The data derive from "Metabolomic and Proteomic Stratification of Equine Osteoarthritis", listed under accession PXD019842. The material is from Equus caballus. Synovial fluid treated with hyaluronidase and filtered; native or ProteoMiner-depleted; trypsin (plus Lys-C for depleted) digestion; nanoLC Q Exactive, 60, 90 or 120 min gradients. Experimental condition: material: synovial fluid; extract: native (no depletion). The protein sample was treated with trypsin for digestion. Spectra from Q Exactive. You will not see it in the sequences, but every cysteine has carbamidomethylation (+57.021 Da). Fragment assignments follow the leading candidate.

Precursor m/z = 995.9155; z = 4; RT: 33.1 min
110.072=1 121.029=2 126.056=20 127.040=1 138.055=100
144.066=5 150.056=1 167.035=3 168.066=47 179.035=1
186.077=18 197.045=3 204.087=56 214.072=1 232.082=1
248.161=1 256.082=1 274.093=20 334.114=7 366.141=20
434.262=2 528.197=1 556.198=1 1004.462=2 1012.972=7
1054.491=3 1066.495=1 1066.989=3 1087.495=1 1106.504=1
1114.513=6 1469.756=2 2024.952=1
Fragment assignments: no assignments
Proposed sequence: no confident match
Measured neutral mass: 3979.633 Da